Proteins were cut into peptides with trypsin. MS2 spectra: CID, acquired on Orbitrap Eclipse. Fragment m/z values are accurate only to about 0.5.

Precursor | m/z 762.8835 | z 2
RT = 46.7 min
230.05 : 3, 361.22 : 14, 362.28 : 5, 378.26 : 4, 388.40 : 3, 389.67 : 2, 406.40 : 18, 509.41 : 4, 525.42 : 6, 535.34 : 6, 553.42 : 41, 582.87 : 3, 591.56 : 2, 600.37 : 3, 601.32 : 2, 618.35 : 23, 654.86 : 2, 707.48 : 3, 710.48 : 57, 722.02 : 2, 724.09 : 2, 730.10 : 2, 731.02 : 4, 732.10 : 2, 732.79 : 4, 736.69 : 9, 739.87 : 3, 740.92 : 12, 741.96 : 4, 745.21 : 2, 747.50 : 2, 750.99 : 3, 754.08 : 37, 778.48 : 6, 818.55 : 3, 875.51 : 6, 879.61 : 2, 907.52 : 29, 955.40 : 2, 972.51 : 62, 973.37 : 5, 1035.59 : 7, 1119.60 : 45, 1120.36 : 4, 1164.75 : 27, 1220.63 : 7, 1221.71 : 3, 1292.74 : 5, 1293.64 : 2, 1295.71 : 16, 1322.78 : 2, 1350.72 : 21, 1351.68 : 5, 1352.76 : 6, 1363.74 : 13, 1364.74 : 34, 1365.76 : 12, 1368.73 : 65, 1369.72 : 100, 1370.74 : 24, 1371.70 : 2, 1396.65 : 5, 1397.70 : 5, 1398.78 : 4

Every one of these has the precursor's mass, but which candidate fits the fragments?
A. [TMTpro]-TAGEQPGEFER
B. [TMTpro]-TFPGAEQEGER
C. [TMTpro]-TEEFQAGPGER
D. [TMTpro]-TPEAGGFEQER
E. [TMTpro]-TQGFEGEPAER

B, sequence [TMTpro]-TFPGAEQEGER. Compare the matched b and y ions: 4 for A, 16 for B, 7 for C, 4 for D and 6 for E.

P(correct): 99%
Fragment ions: y3 (361.22) | y3 13C (362.28) | a1 (378.26) | b1 (406.40) | a2 (525.42) | b2-H2O (535.34) | b2 (553.42) | y5-H2O (600.37) | y5 (618.35) | b4 (707.48) | y6 (747.50) | precursor-H2O++ (754.08) | b5 (778.48) | y7 (818.55) | y8 (875.51) | b6 (907.52) | y9 (972.51) | y9 13C (973.37) | b7 (1035.59) | y10 (1119.60) | b8 (1164.75) | b9 (1221.71) | b10 (1350.72) | b10 13C (1351.68)